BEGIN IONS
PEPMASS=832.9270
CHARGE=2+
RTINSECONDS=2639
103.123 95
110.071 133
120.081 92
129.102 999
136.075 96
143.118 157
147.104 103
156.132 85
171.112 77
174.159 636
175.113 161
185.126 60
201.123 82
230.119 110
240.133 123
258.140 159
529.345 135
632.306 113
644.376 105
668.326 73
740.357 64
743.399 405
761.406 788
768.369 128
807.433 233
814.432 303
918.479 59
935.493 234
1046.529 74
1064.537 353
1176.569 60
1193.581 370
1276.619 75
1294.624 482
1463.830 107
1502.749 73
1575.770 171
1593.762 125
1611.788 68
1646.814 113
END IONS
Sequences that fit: {"GISLTEEQYDQLIR": "confident"}
Precursor error: -1.4 ppm | Matched intensity: 34% | Backbone bonds with an ion: 9 of 13 | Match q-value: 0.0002 | Order not shown by the fragments: G1-I2, Q11-R14
Peak annotations: y4 (529.345), y5 (644.376), y6 (807.433), y7 (935.493), y8 (1064.537), y9 (1193.581), y10 (1294.624), b2 (171.112), b3 (258.140), y8-H2O (1046.529), y10-H2O (1276.619), b3-H2O (240.133), a2 (143.118), Imm-Y (136.075)

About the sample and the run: The proteins were cleaved with trypsin.